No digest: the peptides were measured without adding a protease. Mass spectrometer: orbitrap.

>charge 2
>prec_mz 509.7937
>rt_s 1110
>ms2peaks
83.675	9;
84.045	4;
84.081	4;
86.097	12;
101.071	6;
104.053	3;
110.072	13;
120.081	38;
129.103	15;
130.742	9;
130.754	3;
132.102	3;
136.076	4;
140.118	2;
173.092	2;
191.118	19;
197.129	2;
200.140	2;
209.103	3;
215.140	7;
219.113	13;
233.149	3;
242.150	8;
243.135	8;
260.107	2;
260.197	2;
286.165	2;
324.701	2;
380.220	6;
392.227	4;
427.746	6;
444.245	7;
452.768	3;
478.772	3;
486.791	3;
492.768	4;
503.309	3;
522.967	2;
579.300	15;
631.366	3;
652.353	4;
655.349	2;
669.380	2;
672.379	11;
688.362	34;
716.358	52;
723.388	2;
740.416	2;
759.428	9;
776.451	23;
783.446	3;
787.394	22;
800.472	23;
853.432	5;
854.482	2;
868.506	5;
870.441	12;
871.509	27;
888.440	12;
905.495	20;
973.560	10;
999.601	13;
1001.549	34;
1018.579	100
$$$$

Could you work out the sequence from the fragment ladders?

The precursor at m/z 509.7937, charge 2+, has a neutral mass of 1017.573 Da.

Here is the y series, read from the C-terminus and starting from water plus a proton (19.018):
y1 132.102: +113.084 = L/I
y(n) 672.379: +540.277 = a stretch that the mass alone does not identify
y(n) 800.472: +128.093 = K
y(n) 871.509: +71.037 = A
From the last y ion to the intact peptide (MH+): 147.07 = F

Beginning at a proton (1.007), read the b ions from the N-terminus:
b2 219.113: +218.106 = a gap consistent with A + F
b4 503.309: +284.196 = a gap consistent with K + R
b5 631.366: +128.057 = Q
b6 759.428: +128.062 = Q
Last b -> MH+ - H2O (whole peptide): 241.14 = a gap consistent with L/I + Q

The complement of y 672.379 lies 156.10 from b 503.309: R
The complement of y 132.102 lies 128.06 from b 759.428: Q

Match = FAKRQQQL, mass (calc.) = 1017.572 Da. The mass differences alone cannot distinguish L from I.

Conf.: firm
Fragment annotation: 84.045 = immonium Q-NH3; 84.081 = immonium K-NH3; 86.097 = immonium L/I; 101.071 = immonium Q; 120.081 = immonium F; 132.102 = y1; 191.118 = a2; 219.113 = b2; 242.150 = y2-H2O; 243.135 = y2-NH3; 380.220 = b6²⁺; 392.227 = y6-NH3²⁺; 427.746 = y7-NH3²⁺; 444.245 = b7²⁺; 503.309 = b4; 631.366 = b5; 655.349 = y5-NH3; 672.379 = y5; 759.428 = b6; 783.446 = y6-NH3; 800.472 = y6; 854.482 = y7-NH3; 871.509 = y7; 1018.579 = prec